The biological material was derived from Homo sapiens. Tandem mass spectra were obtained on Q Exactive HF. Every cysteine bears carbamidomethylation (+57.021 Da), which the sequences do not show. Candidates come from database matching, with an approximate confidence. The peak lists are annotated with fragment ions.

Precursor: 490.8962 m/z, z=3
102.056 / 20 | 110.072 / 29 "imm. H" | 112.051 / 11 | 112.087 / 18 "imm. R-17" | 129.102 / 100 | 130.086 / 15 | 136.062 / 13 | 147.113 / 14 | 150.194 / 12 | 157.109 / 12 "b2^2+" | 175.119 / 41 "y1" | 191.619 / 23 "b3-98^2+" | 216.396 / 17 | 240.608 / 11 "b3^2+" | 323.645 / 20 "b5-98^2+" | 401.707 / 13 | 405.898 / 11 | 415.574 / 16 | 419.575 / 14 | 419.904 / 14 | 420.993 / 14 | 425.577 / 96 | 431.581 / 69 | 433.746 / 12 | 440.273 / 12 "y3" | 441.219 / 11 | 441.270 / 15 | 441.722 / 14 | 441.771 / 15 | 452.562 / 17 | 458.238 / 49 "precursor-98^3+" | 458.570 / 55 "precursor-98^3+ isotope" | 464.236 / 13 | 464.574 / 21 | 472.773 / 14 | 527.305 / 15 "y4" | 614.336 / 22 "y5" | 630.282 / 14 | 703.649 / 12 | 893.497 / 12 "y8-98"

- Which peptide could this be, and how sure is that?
  RRS[Phospho]PS[Phospho]LSSKHR
Assignment confidence: 0.95

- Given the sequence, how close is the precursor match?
  Against the calculated m/z of 490.8957, the error is +0.9 ppm.

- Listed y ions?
  y1, y3, y4 and y5.

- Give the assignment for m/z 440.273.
  m/z 440.273: y3, the last 3 residues (KHR), charge 1+.